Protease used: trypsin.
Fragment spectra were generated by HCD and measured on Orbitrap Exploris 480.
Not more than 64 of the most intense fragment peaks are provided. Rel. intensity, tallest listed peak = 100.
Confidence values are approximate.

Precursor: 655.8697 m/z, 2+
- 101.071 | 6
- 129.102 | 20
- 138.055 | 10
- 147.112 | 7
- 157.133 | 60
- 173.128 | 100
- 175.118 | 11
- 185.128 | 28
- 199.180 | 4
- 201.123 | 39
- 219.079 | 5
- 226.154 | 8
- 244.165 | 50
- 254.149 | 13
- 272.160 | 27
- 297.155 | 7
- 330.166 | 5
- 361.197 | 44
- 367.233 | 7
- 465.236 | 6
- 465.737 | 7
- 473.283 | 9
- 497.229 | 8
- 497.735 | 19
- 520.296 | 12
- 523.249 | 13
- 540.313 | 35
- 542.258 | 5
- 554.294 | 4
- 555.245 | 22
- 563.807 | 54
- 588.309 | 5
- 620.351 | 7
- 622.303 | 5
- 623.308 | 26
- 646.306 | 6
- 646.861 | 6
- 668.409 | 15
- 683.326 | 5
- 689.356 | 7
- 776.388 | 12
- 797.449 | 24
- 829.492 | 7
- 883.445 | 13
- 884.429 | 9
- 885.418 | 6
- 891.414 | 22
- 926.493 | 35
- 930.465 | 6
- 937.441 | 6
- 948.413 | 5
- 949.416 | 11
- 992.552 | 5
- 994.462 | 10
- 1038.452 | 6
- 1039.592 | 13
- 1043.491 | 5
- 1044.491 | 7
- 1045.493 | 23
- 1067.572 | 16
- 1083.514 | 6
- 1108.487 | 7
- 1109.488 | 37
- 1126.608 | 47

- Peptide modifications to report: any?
  None to report.

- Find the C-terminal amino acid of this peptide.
  Lysine, K.

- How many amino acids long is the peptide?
  12 residues long.

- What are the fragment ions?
  immonium Q 101.071
y1-H2O 129.102
y1 147.112
a2 157.133
int IS-CO 173.128
b2 185.128
int IS 201.123
y2-H2O 226.154
y2 244.165
b3-H2O 254.149
b3 272.160
int PAQ 297.155
int SLE 330.166
b4-H2O 367.233
y9++ 520.296
y5 540.313
y10++ 563.807
y11++ 620.351
prec-H2O++ 646.861
y6 668.409
y7 797.449
y8 926.493
b10 1067.572
y10 1126.608

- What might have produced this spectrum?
  AISLEEKPAQPK
Confidence: 0.99
Lower-ranked matches: none in contention

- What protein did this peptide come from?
  Glucose-1-phosphate thymidylyltransferase (HMPREF2531_00326, A0A139LUF8, Bacteroides intestinalis), residues 154 to 165; it is shared, with other genes numbering 1.

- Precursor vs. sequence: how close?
  The theoretical value, m/z 655.8694, yields a relative error of +0.5 ppm.

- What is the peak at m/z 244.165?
  Peak m/z 244.165 -> y2: the last 2 residues (PK), charge 1+.